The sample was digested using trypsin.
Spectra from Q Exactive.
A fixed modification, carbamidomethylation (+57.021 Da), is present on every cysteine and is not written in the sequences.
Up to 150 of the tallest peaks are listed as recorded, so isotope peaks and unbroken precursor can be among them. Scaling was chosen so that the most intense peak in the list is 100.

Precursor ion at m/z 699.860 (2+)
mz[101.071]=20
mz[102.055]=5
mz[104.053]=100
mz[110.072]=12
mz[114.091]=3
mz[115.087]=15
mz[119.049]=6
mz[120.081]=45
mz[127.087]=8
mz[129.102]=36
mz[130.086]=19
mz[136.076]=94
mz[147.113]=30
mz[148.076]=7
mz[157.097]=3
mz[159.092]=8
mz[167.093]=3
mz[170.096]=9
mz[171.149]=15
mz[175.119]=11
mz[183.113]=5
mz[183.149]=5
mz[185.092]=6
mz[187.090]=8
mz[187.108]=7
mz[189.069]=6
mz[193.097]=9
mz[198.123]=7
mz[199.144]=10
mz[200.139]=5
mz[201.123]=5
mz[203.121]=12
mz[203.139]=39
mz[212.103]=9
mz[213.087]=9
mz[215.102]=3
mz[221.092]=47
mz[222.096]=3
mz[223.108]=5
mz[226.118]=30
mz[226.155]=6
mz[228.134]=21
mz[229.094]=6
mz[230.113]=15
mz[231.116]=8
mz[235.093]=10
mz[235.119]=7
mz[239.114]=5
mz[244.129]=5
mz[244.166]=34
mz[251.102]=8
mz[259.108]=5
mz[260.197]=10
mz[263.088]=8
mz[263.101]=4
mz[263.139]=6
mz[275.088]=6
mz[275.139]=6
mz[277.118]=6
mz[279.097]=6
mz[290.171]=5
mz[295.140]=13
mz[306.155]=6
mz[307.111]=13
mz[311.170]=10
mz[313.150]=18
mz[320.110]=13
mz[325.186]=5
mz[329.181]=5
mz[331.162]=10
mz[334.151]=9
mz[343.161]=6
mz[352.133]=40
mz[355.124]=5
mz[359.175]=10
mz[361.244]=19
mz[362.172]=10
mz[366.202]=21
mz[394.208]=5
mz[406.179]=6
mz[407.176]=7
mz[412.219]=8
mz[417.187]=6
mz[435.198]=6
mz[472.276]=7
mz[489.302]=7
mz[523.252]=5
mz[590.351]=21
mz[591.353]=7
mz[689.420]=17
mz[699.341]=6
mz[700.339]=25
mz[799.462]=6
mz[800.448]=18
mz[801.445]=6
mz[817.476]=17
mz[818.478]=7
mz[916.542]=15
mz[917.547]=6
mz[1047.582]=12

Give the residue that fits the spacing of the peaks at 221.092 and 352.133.
With a residue mass of 131.040, methionine (M) matches the gap of 131.041.

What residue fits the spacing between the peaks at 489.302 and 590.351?
Peak-to-peak difference 101.049; matches threonine (T), residue mass 101.048.

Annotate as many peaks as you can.
y1+	147.11
y2+	260.20
y3+	361.24
y4+	489.30
y5+	590.35
y6+	689.42
y7+	817.48
y8+	916.54
y9+	1047.58
b2+	221.09
b3+	352.13
y1-H2O+	129.10
y1-NH3+	130.09
y4-NH3+	472.28
y7-H2O+	799.46
y7-NH3+	800.45
a2+	193.10
int QVT-H2O	311.17
int TQT-H2O	313.15
int GMM	320.11
int QVT	329.18
int TQT	331.16
int MVQ	359.18
Imm-Q	101.07
Imm-M	104.05
Imm-Y	136.08
b2+ M+1	222.10
y5+ M+1	591.35
y7-NH3+ M+1	801.45
y7+ M+1	818.48
y8+ M+1	917.55

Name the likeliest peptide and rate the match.
1. YGMMVQVTQTLK (confidence 99%)

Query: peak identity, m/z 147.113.
m/z 147.113 = y1+; the last residue (K), charge 1+.

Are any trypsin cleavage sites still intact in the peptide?
No.